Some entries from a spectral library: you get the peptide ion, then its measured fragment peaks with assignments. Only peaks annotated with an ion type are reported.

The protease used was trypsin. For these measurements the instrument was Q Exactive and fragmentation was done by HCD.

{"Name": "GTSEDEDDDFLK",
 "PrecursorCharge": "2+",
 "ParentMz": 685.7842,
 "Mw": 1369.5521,
 "mzs": [102.056, 120.081, 129.103, 130.087, 131.082, 141.066, 147.113, 159.077, 171.077, 189.087, 199.072, 217.082, 228.098, 260.197, 332.109, 407.266, 522.292, 637.324, 752.347, 881.388, 996.417, 1125.451, 1212.490],
 "intensities": [20, 11, 18, 18, 32, 14, 34, 32, 16, 41, 20, 32, 34, 16, 12, 17, 15, 20, 35, 33, 100, 23, 38],
 "ann": ["Imm-E", "Imm-F", "y1-H2O", "y1-NH3", "a2", "b2-H2O", "y1", "b2", "TS-H2O internal", "TS internal", "SE-H2O internal", "SE internal", "b3-H2O", "y2", "SED internal", "y3", "y4", "y5", "y6", "y7", "y8", "y9", "y10"]}
Assignment confidence: 0.99

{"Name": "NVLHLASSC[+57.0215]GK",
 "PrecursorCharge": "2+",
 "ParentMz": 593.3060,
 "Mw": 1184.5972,
 "mzs": [110.071, 129.103, 130.086, 147.113, 186.124, 214.119, 430.211, 464.269, 609.267, 722.352, 859.418, 972.490],
 "intensities": [27, 81, 23, 100, 61, 40, 48, 18, 46, 52, 61, 21],
 "ann": ["Imm-H", "y1-H2O", "y1-NH3", "y1", "a2", "b2", "y8++", "b4", "y6", "y7", "y8", "y9"]}
Assignment confidence: 0.99